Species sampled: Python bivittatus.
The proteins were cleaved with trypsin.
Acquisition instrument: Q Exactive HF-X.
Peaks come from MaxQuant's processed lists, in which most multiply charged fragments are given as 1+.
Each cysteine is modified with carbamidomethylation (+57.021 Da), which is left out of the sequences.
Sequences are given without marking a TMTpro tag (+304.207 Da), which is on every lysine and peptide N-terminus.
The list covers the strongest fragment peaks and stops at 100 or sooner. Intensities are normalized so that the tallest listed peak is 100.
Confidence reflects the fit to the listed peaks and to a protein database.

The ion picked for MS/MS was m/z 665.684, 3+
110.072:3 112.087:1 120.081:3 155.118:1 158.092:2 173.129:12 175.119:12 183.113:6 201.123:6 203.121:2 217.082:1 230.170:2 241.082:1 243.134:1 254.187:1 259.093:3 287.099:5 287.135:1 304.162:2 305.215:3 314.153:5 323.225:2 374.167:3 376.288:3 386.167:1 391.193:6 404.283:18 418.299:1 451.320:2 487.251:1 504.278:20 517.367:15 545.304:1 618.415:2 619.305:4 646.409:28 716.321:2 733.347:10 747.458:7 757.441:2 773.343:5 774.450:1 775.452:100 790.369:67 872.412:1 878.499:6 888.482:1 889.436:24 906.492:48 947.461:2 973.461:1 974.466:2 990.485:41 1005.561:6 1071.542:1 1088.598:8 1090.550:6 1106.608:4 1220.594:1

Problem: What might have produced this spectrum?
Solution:
1) VLEEMVTVGNDISER - almost certain

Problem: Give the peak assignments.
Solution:
112.087: imm. R-NH3
158.092: y(1)-NH3
173.129: int. VT-CO
175.119: y(1)
183.113: int. VT-H2O
201.123: int. VT
217.082: int. SE
241.082: int. EE-H2O
243.134: int. LE
259.093: int. EE
287.099: int. GND
287.135: y(2)-NH3
304.162: y(2)
305.215: tag ion
374.167: y(3)-NH3
376.288: a(1)
386.167: int. VGND
391.193: y(3)
404.283: b(1)
487.251: y(4)-NH3
504.278: y(4)
517.367: b(2)
618.415: a(3)
619.305: y(5)
646.409: b(3)
716.321: y(6)-NH3
733.347: y(6)
747.458: a(4)
757.441: b(4)-H2O
773.343: y(7)-NH3
775.452: b(4)
790.369: y(7)
872.412: y(8)-NH3
878.499: a(5)
888.482: b(5)-H2O
889.436: y(8)
906.492: b(5)
973.461: y(9)-NH3
974.466: y(9)-NH3 isotope
990.485: y(9)
1005.561: b(6)
1071.542: y(10)-H2O
1088.598: b(7)-H2O
1106.608: b(7)
1220.594: y(11)

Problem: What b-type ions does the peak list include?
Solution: b1, b2, b3, b4, b5, b6 and b7.